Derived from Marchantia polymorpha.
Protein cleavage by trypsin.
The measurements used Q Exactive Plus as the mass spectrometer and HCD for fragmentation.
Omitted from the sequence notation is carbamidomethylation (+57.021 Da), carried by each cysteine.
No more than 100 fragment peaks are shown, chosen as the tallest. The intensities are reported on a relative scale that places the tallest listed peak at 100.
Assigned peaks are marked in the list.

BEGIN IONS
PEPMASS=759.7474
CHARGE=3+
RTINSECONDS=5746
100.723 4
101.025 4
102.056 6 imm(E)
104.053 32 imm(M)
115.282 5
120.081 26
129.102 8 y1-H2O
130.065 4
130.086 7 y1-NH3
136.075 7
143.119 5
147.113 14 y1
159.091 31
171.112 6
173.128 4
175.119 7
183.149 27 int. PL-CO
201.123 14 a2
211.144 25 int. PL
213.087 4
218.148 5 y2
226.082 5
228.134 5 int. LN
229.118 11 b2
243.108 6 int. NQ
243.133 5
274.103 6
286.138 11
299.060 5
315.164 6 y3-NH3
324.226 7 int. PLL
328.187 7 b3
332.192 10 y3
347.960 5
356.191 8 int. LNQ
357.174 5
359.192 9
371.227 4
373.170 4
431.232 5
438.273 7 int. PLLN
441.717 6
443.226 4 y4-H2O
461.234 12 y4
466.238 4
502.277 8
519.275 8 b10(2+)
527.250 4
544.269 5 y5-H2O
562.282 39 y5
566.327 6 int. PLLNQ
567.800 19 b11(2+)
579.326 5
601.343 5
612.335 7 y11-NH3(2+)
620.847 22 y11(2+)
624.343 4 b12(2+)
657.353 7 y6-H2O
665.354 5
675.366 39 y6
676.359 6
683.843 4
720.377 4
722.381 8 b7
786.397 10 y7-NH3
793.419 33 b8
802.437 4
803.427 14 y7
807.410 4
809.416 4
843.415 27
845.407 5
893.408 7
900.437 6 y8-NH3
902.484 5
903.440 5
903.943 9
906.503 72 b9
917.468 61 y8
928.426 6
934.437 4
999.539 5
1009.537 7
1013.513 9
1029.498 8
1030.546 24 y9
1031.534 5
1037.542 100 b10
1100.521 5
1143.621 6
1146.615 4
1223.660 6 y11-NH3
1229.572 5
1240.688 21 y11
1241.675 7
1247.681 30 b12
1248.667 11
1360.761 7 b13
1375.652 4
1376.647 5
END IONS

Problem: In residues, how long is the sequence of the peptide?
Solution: Length: 21 residues.

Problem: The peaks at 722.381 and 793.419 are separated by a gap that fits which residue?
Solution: gap=71.038; residue=alanine (A); residue mass=71.037

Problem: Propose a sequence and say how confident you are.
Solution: DLVLSHGALMPLLNQLTENAK, probability 99%